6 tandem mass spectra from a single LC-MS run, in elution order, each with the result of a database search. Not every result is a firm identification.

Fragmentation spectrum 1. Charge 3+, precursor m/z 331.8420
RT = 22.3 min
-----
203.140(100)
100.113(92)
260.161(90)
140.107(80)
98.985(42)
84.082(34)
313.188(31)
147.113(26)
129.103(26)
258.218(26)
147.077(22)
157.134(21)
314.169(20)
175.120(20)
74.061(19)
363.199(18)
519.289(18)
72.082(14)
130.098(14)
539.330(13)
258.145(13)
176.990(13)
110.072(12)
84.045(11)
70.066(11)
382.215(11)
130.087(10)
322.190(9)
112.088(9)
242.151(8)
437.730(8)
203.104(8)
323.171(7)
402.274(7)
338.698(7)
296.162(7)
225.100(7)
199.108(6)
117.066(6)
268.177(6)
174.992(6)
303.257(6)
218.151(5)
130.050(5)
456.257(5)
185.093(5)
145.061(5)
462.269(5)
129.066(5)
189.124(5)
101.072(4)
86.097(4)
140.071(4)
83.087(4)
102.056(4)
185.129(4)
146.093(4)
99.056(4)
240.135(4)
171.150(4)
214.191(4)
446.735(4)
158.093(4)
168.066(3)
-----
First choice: TESHHK[Propionyl]AK
Confidence: 40%
Also possible: other 60%
Fragment assignments:
  74.061 y1^2+
  84.045 immonium E-H2O
  84.082 immonium K-NH3
  102.056 immonium E
  110.072 immonium H
  129.103 y1-H2O
  130.087 y1-NH3
  147.113 y1
  203.104 a2
  218.151 y2
  338.698 y5^2+
  382.215 y6^2+
  402.274 y3
  437.730 y7-H2O^2+
  446.735 y7^2+
  539.330 y4

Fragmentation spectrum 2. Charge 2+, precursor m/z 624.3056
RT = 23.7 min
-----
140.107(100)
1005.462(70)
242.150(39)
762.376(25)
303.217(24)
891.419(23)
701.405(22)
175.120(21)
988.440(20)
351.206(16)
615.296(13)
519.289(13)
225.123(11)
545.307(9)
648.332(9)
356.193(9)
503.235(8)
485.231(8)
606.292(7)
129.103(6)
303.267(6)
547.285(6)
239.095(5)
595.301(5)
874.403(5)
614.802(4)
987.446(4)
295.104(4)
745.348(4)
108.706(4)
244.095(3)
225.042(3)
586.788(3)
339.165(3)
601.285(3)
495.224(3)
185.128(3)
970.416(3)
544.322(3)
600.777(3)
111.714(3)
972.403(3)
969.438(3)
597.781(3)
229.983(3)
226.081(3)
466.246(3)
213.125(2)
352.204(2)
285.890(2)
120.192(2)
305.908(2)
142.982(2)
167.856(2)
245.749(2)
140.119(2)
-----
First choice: GK[Propionyl]NENESEKR as its M+1 isotope
Confidence: 90%
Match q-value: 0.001
Fragment assignments:
  175.120 y1
  225.123 b2-NH3
  226.081 internal NE-H2O
  242.150 b2
  244.095 internal NE
  303.217 y2
  339.165 b3-NH3
  356.193 b3
  485.231 b4
  503.235 y8^2+
  519.289 y4
  586.788 y9-NH3^2+
  595.301 y9^2+
  614.802 precursor-H2O^2+
  615.296 precursor-NH3^2+
  648.332 y5
  745.348 y6-NH3
  762.376 y6
  891.419 y7
  987.446 y8-H2O
  988.440 y8-NH3
  1005.462 y8

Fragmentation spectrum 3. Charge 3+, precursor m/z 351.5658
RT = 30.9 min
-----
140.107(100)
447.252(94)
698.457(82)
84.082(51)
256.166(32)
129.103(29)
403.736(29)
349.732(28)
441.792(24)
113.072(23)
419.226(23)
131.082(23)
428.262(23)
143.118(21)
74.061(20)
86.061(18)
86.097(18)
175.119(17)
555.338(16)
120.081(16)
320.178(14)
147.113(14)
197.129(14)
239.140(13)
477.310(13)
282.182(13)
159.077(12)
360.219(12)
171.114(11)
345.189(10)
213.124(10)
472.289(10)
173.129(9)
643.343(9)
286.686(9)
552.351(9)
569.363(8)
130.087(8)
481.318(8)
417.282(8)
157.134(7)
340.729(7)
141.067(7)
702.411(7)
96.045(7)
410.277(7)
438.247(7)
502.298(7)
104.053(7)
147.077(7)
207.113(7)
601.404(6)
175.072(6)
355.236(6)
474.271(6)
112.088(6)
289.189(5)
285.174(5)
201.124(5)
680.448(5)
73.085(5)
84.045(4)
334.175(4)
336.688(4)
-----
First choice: VAK[Propionyl]PK[Propionyl]KAAK
Confidence: 85%
Also possible: other 15%
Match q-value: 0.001
Fragment assignments:
  74.061 y1^2+
  84.082 immonium K-NH3
  129.103 y1-H2O
  130.087 y1-NH3
  143.118 a2
  147.113 y1
  171.114 b2
  201.124 y2-NH3
  289.189 y3
  349.732 y6^2+
  355.236 b3
  410.277 internal PK[Propionyl]K
  417.282 y4
  441.792 y7^2+
  477.310 y8^2+
  481.318 internal PK[Propionyl]KA
  552.351 internal PK[Propionyl]KAA
  601.404 y5
  698.457 y6

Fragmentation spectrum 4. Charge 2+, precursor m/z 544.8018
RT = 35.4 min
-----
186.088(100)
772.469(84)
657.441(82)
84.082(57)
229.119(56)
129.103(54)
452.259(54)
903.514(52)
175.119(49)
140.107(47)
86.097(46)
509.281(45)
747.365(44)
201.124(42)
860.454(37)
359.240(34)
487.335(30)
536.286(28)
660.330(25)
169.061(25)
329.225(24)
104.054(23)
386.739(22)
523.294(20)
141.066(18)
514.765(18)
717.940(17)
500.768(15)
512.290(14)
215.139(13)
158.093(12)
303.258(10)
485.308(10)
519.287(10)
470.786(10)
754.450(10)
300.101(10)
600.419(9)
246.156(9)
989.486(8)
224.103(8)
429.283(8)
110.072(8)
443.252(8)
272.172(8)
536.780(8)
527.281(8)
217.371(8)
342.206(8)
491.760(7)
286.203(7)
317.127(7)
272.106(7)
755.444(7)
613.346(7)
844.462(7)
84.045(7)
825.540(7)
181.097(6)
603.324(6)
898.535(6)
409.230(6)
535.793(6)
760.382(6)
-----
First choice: ANMDGLKK[Propionyl]R
Confidence: 85%
Also possible: other 15%
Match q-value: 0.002
Fragment assignments:
  84.082 immonium K-NH3
  86.097 immonium L/I
  104.054 immonium M
  158.093 a2
  169.061 b2-NH3
  175.119 y1
  186.088 b2
  300.101 b3-NH3
  317.127 b3
  329.225 y5^2+
  359.240 y2
  386.739 y6^2+
  443.252 y7-H2O^2+
  452.259 y7^2+
  487.335 y3
  500.768 y8-NH3^2+
  509.281 y8^2+
  535.793 precursor-H2O^2+
  536.286 precursor-NH3^2+
  600.419 y4
  657.441 y5
  755.444 y6-NH3
  772.469 y6
  903.514 y7

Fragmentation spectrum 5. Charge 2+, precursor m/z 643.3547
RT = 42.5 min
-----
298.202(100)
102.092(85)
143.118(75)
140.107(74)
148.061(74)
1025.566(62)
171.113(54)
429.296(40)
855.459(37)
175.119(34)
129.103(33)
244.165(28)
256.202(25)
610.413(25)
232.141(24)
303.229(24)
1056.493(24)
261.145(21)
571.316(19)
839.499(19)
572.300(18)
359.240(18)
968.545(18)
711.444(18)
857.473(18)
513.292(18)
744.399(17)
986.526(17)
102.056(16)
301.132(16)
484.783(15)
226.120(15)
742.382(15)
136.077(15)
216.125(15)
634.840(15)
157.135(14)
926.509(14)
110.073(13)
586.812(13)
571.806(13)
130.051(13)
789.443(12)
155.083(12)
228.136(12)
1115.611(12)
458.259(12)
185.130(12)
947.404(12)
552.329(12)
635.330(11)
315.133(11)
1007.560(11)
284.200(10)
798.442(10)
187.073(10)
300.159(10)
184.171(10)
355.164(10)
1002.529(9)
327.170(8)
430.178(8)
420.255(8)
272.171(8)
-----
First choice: VAIKDK[Propionyl]QEGIE
Confidence: 85%
Also possible: other 15%
Fragment assignments:
  102.056 immonium E
  130.051 y1-H2O
  143.118 a2
  148.061 y1
  171.113 b2
  256.202 a3
  261.145 y2
  284.200 b3
  300.159 y3-H2O
  315.133 internal QEG
  420.255 b7^2+
  484.783 b8^2+
  513.292 b9^2+
  634.840 precursor-NH3^2+
  711.444 b6
  839.499 b7
  968.545 b8
  1002.529 y8
  1007.560 b9-H2O
  1025.566 b9
  1115.611 y9

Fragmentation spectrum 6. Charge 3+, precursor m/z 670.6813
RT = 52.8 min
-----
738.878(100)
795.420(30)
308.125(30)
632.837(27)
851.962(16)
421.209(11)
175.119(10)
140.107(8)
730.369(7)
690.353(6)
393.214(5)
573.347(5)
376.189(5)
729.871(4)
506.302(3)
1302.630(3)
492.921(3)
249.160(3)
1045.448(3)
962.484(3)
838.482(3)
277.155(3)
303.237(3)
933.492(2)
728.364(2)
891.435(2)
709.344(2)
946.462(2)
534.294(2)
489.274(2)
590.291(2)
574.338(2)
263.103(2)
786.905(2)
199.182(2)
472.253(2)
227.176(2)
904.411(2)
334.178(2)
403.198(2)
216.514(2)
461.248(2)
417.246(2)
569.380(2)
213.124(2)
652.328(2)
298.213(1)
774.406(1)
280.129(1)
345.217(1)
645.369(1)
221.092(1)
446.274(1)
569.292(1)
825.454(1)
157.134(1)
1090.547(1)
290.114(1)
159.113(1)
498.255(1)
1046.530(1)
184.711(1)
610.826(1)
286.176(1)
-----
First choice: SGYLLPDTK[Propionyl]AYGDRIER
Confidence: 90%
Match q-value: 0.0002
Fragment assignments:
  175.119 y1
  199.182 internal LL-CO
  221.092 internal GY
  227.176 internal LL
  249.160 internal YL-CO
  277.155 internal YL
  280.129 a3
  286.176 internal TK[Propionyl]
  290.114 b3-H2O
  308.125 b3
  334.178 internal GYL
  393.214 a4
  403.198 b4-H2O
  417.246 y3
  421.209 b4
  498.255 internal PDTK[Propionyl]
  506.302 a5
  534.294 b5
  569.292 internal PDTK[Propionyl]A
  573.347 y4
  632.837 y10^2+
  690.353 y11^2+
  728.364 b7-H2O
  729.871 y12-H2O^2+
  730.369 y12-NH3^2+
  738.878 y12^2+
  786.905 y13-NH3^2+
  795.420 y13^2+
  851.962 y14^2+
  891.435 y7-NH3
  933.492 y15^2+

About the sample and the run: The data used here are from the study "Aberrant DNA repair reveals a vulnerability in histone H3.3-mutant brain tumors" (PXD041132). Source organism: Homo sapiens. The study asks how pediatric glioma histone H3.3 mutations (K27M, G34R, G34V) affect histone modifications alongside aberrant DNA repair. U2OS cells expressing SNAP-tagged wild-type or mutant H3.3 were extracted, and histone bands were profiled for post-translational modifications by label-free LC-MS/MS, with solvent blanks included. Experimental condition: strain: U2OS; material: cells (histone gel bands from total extract). The protein sample was treated with trypsin for digestion. How were the spectra acquired? On Q Exactive HF, using HCD.